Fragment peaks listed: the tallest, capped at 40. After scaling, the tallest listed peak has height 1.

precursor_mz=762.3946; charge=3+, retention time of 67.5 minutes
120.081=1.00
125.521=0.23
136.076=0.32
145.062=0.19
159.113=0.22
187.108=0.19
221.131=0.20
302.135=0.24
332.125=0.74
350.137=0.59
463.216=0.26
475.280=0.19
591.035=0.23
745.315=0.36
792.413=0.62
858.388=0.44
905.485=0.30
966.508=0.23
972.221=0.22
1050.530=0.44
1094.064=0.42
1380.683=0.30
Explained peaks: y7+ = 792.413 | y8+ +L = 905.485 | b2+ +VS = 187.108 | b3+ +D = 302.135 | b13+ = 1380.683 | a2+ = 159.113
Rank 1: VSDLNSLHDLTGQLSTELQSK
Match probability: 0.90
Mods: none | Theoretical neutral mass: 2284.1547 Da | Mass error: +3.2 ppm | Share of listed intensity explained: 23% | Cleavages seen: 4 of 20 | Protein: Cell wall mannoprotein 1 (AO090023000804, Q2UGK8) | Protein positions: 179-199 | Precursor neutral mass: 2284.162 Da | Specificity: one end was not made by the enzyme | Stretches of unproven order: V1-S2, L4-Q13, S15-K21

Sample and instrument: The study's record names Lathyrus oleraceus and Aspergillus oryzae RIB40. Sample details: material: aqueous extract of colonized pea; time: 7 days; medium: whole yellow pea (solid-state fermentation). Peptides were generated by digestion with trypsin. MS used: Orbitrap Exploris 480.